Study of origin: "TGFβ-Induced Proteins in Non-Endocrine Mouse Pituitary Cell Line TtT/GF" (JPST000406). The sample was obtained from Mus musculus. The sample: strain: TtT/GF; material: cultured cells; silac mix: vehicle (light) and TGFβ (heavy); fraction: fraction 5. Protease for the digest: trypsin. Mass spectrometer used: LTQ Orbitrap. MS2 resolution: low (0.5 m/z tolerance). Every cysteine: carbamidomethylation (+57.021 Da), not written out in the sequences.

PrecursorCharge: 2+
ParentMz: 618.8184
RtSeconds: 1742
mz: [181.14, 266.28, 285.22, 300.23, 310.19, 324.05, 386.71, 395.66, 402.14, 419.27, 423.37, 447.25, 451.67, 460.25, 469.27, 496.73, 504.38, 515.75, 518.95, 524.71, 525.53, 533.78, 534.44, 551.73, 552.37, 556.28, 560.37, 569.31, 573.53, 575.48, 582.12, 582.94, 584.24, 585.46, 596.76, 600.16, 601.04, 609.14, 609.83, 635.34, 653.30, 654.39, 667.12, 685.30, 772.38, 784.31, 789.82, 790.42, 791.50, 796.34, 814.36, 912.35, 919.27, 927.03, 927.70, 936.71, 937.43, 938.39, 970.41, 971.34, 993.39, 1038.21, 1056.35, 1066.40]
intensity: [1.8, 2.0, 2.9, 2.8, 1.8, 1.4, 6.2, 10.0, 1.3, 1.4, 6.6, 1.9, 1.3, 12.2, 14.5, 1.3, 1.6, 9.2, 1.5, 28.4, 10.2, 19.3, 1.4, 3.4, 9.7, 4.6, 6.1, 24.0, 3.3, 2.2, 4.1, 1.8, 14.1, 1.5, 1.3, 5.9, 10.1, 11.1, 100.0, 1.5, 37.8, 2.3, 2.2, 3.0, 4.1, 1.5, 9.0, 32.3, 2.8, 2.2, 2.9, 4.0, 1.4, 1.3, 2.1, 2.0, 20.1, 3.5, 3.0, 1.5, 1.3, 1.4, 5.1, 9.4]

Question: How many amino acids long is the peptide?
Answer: Length: 10 residues.

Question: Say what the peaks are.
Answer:
  423.37 y3
  552.37 y4
  653.30 y5
  790.42 y6
  395.66 y6^2+
  937.43 y7
  469.27 y7^2+
  1066.40 y8
  533.78 y8^2+
  569.31 y9^2+
  300.23 b3
  584.24 b5
  685.30 b6
  814.36 b7
  1056.35 b9
  772.38 y6-H2O
  460.25 y7-H2O^2+
  524.71 y8-H2O^2+
  796.34 b7-H2O
  556.28 a5
  609.83 precursor-H2O^2+
  654.39 y5 isotope
  791.50 y6 isotope
  938.39 y7 isotope

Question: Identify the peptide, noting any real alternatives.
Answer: VAEFHTELER[Label:13C(6)] - 99%

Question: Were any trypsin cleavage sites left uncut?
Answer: None.

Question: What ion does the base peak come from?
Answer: The ion precursor-H2O^2+ gives the peak at m/z 609.83; it corresponds to the whole peptide after loss of water.

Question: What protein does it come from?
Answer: 26S proteasome non-ATPase regulatory subunit 8 (Psmd8, Q9CX56), residues 208 to 217.

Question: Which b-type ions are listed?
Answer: b3, b5, b6, b7 and b9.